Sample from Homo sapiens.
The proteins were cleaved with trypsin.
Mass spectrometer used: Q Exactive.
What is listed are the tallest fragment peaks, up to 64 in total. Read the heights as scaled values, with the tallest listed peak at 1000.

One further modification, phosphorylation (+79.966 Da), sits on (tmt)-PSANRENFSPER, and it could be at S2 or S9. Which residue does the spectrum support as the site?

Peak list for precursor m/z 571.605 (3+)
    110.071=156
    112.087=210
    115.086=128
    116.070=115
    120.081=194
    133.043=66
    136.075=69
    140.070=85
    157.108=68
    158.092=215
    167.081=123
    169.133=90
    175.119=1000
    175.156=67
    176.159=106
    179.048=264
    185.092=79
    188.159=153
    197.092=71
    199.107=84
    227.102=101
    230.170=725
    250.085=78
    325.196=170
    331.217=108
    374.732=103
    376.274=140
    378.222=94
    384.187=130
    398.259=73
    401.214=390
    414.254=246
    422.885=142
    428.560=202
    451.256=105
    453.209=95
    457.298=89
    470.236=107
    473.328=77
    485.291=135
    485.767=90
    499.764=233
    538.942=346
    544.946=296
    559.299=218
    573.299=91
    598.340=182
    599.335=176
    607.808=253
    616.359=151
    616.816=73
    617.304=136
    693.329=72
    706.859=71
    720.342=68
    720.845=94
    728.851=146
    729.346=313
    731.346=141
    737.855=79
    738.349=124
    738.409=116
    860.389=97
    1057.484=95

The assignment to S9 agrees with b(2) at 414.254, b(7)²⁺ at 499.764 and b(4) at 599.335, while the assignment to S2 does not. S9 carries the modification: (tmt)-PSANRENFS(ph)PER.

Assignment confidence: very strong
Ion assignments: {"112.087": "Imm-R-NH3", "120.081": "Imm-F", "157.108": "y(1)-H2O", "158.092": "y(1)-NH3", "175.119": "y(1)", "199.107": "internal-PE-CO", "227.102": "internal-PE", "230.170": "whole tag", "378.222": "b(5)²⁺", "384.187": "y(3)-NH3", "401.214": "y(3)", "414.254": "b(2)", "457.298": "a(3)", "470.236": "y(4)-H3PO4", "485.291": "b(3)", "499.764": "b(7)²⁺", "538.942": "prec-H3PO4³⁺", "573.299": "b(8)²⁺", "599.335": "b(4)", "607.808": "b(9)-H3PO4²⁺", "617.304": "y(5)-H3PO4", "731.346": "y(6)-H3PO4", "738.409": "b(5)-NH3", "860.389": "y(7)-H3PO4"}